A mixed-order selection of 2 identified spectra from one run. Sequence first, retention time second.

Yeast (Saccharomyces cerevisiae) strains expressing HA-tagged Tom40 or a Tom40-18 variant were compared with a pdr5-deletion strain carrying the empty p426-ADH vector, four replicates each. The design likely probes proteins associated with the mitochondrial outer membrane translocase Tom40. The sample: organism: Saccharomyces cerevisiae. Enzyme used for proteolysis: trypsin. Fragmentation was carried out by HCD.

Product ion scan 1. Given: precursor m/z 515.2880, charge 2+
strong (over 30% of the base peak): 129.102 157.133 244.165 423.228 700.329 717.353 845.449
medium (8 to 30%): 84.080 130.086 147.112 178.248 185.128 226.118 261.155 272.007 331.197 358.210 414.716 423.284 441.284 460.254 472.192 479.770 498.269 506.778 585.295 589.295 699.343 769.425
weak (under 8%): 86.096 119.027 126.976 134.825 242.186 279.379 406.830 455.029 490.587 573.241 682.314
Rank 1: ALKQEGAANK [99%]
Annotation: immonium K-NH3 84.08 | immonium L/I 86.10 | y1-H2O 129.10 | y1-NH3 130.09 | y1 147.11 | a2 157.13 | b2 185.13 | LK internal 242.19 | y2 261.16 | y8-NH3(2+) 414.72 | y8(2+) 423.23 | b4 441.28 | y5 460.25 | y9(2+) 479.77 | precursor-NH3(2+) 506.78 | y6 589.30 | y7-H2O 699.34 | y7-NH3 700.33 | y7 717.35 | b8 769.43 | y8 845.45
Recorded at 29.4 min

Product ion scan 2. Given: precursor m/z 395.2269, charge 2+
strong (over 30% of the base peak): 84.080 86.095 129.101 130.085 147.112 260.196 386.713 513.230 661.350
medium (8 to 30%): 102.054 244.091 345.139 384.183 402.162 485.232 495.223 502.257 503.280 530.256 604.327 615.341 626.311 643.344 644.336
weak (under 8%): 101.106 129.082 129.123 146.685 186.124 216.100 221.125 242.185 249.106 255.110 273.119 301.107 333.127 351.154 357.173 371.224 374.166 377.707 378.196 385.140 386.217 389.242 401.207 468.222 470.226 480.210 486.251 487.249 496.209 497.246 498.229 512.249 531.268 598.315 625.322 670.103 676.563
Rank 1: KGTNEIK [99%]
Annotation: immonium K-NH3 84.08 | immonium L/I 86.10 | a1 101.11 | immonium E 102.05 | y1-H2O 129.10 | y1-NH3 130.09 | y1 147.11 | b2 186.12 | y2-H2O 242.19 | NE internal 244.09 | GTN-H2O internal 255.11 | y2 260.20 | GTN internal 273.12 | TNE internal 345.14 | NEI internal 357.17 | y3-H2O 371.22 | b4-NH3 384.18 | precursor-H2O(2+) 386.22 | precursor-NH3(2+) 386.71 | y3 389.24 | b4 401.21 | GTNE internal 402.16 | y4-NH3 486.25 | a5 502.26 | y4 503.28 | b5-H2O 512.25 | b5-NH3 513.23 | b5 530.26 | y5 604.33 | a6 615.34 | b6-H2O 625.32 | b6-NH3 626.31 | b6 643.34 | y6 661.35
Recorded at 29.0 min